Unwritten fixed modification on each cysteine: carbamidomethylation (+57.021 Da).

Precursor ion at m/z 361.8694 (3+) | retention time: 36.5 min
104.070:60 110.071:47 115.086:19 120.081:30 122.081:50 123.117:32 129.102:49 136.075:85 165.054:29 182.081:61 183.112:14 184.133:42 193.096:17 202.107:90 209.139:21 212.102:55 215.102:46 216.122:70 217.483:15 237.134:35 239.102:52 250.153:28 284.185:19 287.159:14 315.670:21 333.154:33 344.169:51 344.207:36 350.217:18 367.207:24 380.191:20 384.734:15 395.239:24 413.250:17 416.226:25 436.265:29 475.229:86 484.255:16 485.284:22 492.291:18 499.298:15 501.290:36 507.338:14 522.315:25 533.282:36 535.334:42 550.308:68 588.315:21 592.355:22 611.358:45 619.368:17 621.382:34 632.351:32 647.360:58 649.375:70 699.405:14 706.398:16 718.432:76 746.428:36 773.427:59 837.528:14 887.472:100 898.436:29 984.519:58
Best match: VPNGKIHVGY
Confidence: almost certain
Modifications: none | Calculated monoisotopic mass: 1082.5873 Da | Explained intensity: 35% | Backbone bonds with an ion: 8 of 9 | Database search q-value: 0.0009 | Protein match: Unconventional myosin-IXb (MYO9B, Q13459) | Location: 1553-1562 | Neutral mass: 1082.586 Da | Order taken from the database: G4-K5
Ion assignments: H immonium = 110.071, Y immonium = 136.075, y1 = 182.081, y2 = 239.102, internal IHV = 350.217, internal NGKI = 413.250, internal GKIH = 436.265, y4 = 475.229, y9-NH3++ = 484.255, y5 = 588.315, internal PNGKIH = 647.360, a7 = 718.432, b7 = 746.428, y7 = 773.427, y8 = 887.472, y9 = 984.519

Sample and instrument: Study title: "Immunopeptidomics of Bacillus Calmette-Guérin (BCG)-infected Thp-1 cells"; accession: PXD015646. The sample: organism: Homo sapiens infected with Mycobacterium bovis BCG; strain: THP-1; material: macrophage-like cells (PMA-differentiated); treatment: infection with BCG-GFP; extract: HLA class I-bound peptides (W6/32 immunoprecipitation); fraction: pooled even HPLC fractions. Measurement was carried out with no protease digestion. Acquisition instrument: Orbitrap Fusion Lumos.